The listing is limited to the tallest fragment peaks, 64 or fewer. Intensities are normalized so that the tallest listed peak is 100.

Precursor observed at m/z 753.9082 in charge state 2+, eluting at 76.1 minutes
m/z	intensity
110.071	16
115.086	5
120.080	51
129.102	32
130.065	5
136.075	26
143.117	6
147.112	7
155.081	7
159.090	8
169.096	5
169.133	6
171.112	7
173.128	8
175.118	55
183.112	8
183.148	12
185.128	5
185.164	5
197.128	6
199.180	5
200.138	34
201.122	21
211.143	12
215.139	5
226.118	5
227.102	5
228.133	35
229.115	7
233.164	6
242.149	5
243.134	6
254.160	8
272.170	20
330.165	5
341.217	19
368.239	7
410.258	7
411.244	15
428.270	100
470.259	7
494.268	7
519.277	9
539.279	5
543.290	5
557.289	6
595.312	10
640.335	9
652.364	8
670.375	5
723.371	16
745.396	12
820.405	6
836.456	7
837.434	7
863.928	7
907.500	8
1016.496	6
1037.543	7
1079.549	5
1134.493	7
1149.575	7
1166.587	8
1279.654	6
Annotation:
| m/z | ion |
|---|---|
| 175.118 | y1 |
| 428.270 | y3 |
| 543.290 | y4 |
| 837.434 | y6 |
| 1037.543 | y8 |
| 519.277 | y8(2+) |
| 1166.587 | y9 |
| 1279.654 | y10 |
| 640.335 | y10(2+) |
| 228.133 | b2 |
| 341.217 | b3 |
| 470.259 | b4 |
| 557.289 | b5 |
| 670.375 | b6 |
| 1079.549 | b9 |
| 410.258 | y3-H2O |
| 411.244 | y3-NH3 |
| 820.405 | y6-NH3 |
| 1149.575 | y9-NH3 |
| 539.279 | b5-H2O |
| 652.364 | b6-H2O |
| 200.138 | a2 |
| 745.396 | prec-NH3(2+) |
| 173.128 | internal SL-CO |
| 183.112 | internal SL-H2O |
| 201.122 | internal SL |
| 215.139 | internal LE-CO |
| 243.134 | internal LE |
| 254.160 | internal PR |
| 330.165 | internal LES |
| 120.080 | imm. F |
Top hit: NLLESLFFDPRR, 0.99
Modifications: none
Monoisotopic mass: 1505.7991 Da
Error: +1.8 ppm
Share of listed intensity explained: 62%
Observed mass: 1505.802 Da

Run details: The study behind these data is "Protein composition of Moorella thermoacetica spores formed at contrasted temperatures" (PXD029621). The biological material was derived from Moorella thermoacetica ATCC 39073. The sample: strain: ATCC 39073; material: spores; treatment: sporulation at 55 °C; medium: meat liver agar; extract: total spore protein extract. Proteins were proteolysed with trypsin. The peptide ions were fragmented by HCD; the mass spectrometer was Exactive Plus.